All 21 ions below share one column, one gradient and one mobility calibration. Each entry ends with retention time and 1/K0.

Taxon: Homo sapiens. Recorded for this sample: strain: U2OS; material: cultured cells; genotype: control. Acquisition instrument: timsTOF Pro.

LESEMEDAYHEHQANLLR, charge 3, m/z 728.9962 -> 1/K0 0.957, RT 16.3 min
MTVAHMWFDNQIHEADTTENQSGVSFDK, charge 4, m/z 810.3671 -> 1/K0 0.969, RT 37.1 min
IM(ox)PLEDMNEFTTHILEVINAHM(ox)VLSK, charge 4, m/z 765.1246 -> 1/K0 0.991, RT 39.5 min
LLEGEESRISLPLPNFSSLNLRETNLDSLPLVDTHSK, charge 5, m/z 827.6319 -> 1/K0 1.025, RT 34.1 min
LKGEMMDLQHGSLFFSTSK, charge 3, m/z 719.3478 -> 1/K0 0.950, RT 25.4 min
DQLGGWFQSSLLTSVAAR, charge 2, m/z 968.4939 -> 1/K0 1.171, RT 32.9 min
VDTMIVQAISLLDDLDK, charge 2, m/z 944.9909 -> 1/K0 1.164, RT 42.4 min
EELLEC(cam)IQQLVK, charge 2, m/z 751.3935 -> 1/K0 1.031, RT 31.3 min
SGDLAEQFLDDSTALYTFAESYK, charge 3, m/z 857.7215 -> 1/K0 1.055, RT 39.7 min
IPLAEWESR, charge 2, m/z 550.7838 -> 1/K0 0.876, RT 18.4 min
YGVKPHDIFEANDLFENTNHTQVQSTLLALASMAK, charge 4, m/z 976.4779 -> 1/K0 1.161, RT 34.5 min
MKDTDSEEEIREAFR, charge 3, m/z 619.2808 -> 1/K0 0.897, RT 14.9 min
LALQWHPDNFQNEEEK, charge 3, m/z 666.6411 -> 1/K0 0.875, RT 19.8 min
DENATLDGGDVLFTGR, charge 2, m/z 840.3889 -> 1/K0 1.062, RT 21.7 min
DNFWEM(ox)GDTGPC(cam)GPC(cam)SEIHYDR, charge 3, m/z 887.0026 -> 1/K0 0.947, RT 20.5 min
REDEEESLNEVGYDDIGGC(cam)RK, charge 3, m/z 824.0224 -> 1/K0 1.029, RT 14.9 min
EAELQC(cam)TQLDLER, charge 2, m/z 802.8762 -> 1/K0 1.046, RT 17.4 min
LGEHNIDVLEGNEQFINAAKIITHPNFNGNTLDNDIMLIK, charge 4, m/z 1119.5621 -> 1/K0 1.198, RT 34.6 min
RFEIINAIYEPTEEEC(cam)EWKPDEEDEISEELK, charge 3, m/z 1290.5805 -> 1/K0 1.128, RT 28.3 min
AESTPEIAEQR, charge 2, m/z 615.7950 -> 1/K0 0.902, RT 8.0 min
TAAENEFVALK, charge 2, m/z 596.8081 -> 1/K0 0.915, RT 16.3 min